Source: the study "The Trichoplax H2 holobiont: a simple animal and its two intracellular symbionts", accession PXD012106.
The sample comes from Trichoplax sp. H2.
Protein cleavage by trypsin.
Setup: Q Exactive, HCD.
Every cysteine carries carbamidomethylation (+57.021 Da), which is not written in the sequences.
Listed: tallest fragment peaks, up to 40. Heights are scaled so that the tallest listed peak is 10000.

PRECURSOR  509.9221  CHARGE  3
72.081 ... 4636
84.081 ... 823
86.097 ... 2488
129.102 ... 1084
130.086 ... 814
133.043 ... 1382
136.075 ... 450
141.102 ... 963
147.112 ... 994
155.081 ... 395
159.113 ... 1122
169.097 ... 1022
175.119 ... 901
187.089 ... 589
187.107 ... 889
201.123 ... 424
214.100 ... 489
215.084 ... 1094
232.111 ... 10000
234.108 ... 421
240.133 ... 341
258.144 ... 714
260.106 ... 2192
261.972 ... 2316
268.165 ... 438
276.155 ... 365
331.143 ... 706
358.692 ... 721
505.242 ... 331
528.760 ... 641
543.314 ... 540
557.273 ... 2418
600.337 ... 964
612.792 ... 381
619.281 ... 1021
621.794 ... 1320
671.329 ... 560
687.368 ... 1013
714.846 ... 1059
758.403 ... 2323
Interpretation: VSVEGPAGDANAERR - firm
Modified residues: none | Elemental formula: C61H102N22O24 | Calculated mass: 1526.7437 Da | Precursor mass error: +0.5 ppm | Explained intensity: 31% | Bond coverage: 7 of 14 | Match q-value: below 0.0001
Assignments: y1 at 175.119 | y6++ at 358.692 | y10++ at 528.760 | y11++ at 557.273 | y12++ at 621.794 | y13++ at 671.329 | y14++ at 714.846 | b2 at 187.107 | y12-H2O++ at 612.792 | b2-H2O at 169.097 | b3-H2O at 268.165 | a2 at 159.113 | imm V at 72.081
Probable second peptide in the scan: CVASGPGIEK [z=2] - y1 at 147.112 | b2 at 260.106 | y2 at 276.155 | b3 at 331.143 | y5 at 543.314 | y6 at 600.337 | y7 at 687.368 | y8 at 758.403